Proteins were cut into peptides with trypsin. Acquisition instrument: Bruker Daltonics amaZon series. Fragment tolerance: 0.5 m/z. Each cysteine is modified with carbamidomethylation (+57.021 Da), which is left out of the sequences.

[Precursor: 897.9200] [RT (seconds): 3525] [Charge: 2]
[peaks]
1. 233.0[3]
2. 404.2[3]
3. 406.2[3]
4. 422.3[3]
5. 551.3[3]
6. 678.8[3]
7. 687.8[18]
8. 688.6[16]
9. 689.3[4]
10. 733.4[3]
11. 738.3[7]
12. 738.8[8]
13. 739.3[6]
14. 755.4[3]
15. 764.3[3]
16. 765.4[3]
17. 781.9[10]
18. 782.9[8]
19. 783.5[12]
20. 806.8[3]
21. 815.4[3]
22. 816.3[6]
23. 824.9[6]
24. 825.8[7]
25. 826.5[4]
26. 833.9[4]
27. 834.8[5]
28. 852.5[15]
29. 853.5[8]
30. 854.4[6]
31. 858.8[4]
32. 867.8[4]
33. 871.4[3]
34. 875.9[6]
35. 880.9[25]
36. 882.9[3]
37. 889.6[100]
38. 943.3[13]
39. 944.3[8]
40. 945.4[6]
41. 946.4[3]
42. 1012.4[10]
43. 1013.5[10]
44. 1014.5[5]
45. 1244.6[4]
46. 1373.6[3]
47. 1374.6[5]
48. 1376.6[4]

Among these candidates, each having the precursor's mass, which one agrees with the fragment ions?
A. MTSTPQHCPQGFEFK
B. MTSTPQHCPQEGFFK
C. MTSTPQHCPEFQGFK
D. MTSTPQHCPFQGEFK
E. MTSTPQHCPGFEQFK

The answer is E.

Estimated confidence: near certain
Ions assigned:
687.8 y11^2
852.5 y7
943.3 b8
783.5 b7
781.9 y13^2
1012.4 y8
944.3 b8 13C
853.5 y7 13C
1374.6 y11
1244.6 b11
551.3 y4
404.2 y3-H2O
1373.6 b12
422.3 y3
233.0 b2
755.4 y6